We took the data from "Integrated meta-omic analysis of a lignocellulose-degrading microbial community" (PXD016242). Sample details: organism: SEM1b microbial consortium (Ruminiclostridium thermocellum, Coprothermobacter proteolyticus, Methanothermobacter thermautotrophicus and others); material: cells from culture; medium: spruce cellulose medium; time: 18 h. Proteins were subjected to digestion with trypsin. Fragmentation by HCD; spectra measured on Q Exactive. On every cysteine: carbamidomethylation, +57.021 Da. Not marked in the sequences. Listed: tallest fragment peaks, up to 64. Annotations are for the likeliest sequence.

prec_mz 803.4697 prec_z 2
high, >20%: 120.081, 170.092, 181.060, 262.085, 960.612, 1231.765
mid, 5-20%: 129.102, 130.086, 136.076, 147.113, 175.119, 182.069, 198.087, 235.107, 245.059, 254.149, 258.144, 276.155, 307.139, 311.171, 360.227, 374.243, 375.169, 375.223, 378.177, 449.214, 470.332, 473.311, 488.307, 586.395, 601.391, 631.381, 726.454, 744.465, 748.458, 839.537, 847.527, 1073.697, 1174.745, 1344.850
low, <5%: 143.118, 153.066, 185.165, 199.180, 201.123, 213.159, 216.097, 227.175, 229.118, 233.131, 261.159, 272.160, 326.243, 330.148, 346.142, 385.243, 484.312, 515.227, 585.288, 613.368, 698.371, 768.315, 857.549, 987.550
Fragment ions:
120.081,imm F
129.102,y1-H2O
130.086,y1-NH3
147.113,y1
185.165,internal-IV-CO
198.087,b2-CH4SO
199.180,internal-II-CO
201.123,internal-VE-CO
213.159,internal-IV
227.175,internal-II
229.118,internal-VE
245.059,b2-NH3
254.149,internal-LGT-H2O
258.144,y2-H2O
261.159,internal-FL
262.085,b2
272.160,internal-LGT
276.155,y2
311.171,b3-CH4SO
326.243,internal-IIV
360.227,internal-IVF
374.243,internal-FLL
375.169,b3
375.223,y3
385.243,internal-LGTI
473.311,internal-IIVF
488.307,y4
515.227,b5-H2O
601.391,y5
748.458,y6
847.527,y7
960.612,y8
1073.697,y9
1174.745,y10
1231.765,y11
1344.850,y12
Proposed peptide: NM[+15.9949]LGTIIVFLLVEK
Estimated confidence: 99%
PTMs: oxidation on M2 | Theoretical neutral mass: 1604.9212 Da | Precursor mass error: +2.3 ppm | Bond coverage: 12 of 13 | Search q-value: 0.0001 | Measured neutral mass: 1604.925 Da | Residues whose order the peaks leave open: N1-M2